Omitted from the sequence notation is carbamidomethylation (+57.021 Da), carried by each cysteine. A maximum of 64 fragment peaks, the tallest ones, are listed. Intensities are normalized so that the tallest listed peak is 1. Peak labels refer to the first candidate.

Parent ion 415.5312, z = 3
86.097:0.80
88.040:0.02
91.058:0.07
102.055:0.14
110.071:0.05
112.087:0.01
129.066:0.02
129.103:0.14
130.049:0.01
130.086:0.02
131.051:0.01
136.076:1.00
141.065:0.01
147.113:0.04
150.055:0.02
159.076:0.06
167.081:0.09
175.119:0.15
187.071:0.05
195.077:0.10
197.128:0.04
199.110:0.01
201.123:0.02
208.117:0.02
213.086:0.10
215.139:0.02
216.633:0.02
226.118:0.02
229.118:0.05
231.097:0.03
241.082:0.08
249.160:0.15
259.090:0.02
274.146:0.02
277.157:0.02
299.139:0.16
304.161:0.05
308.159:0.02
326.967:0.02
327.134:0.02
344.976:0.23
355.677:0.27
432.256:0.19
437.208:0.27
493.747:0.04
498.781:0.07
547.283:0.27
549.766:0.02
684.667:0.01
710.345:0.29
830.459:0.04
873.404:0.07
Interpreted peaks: y1 = 175.12, y2 = 304.16, y3 = 432.26, y3^2 = 216.63, y4 = 547.28, y4^2 = 274.15, y5 = 710.35, y5^2 = 355.68, y6 = 873.40, y6^2 = 437.21, y7^2 = 493.75, b2 = 259.09, y3-NH3^2 = 208.12, b2-H2O = 241.08, a1 = 102.06, a2 = 231.10, internal YY-CO = 299.14, internal YY = 327.13, imm. L/I = 86.10, imm. D = 88.04, imm. R-NH3 = 112.09, imm. Y = 136.08
Proposed sequence: EELYYDKER
ID confidence: high
Competing matches: n/a
Molecular formula: C55H81N13O20
Precursor mass error: -0.2 ppm
Backbone bonds with an ion: 7 of 8
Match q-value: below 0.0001
Protein: NADH-quinone oxidoreductase subunit I (nuoI, Q9A6Y4)

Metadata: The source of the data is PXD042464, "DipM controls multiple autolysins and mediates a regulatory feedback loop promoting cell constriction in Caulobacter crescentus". The sample derives from Caulobacter vibrioides. The sample: strain: NA1000 derivative; material: cells; extract: anti-FLAG co-immunoprecipitation after formaldehyde crosslinking. Proteins were cut into peptides with trypsin. The spectra come from Q Exactive Plus, and fragmentation was by HCD.